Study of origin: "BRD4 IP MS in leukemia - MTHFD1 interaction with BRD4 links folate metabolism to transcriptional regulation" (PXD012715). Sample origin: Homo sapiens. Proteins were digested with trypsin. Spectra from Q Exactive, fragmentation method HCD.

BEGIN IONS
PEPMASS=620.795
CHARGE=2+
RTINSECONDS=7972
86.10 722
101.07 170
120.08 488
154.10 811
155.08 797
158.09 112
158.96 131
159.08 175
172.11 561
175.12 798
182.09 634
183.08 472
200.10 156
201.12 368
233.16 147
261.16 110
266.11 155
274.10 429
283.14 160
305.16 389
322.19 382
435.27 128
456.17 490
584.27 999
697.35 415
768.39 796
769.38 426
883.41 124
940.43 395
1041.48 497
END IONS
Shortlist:
1) QATGDAIC[+45.9877]IFR - secure
Modified residues: methylthio (MMTS) blocking on C8 | Elemental formula: C52H85N15O16S2 | Calculated mass: 1239.5740 Da | Matched intensity: 76% | Bonds covered: 9 of 10 | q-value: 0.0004 | Neutral mass: 1239.575 Da | Order taken from the database: Q1-A2
What each peak is: y1 = 175.12, y2 = 322.19, y3 = 435.27, y4 = 584.27, y5 = 697.35, y6 = 768.39, y7 = 883.41, y8 = 940.43, y9 = 1041.48, b2 = 200.10, y1-17 = 158.09, y2-17 = 305.16, b2-18 = 182.09, b2-17 = 183.08, b3-18 = 283.14, b5-17 = 456.17, a1 = 101.07, a2 = 172.11, internal TG = 159.08, internal TGD = 274.10, immonium L/I = 86.10, immonium F = 120.08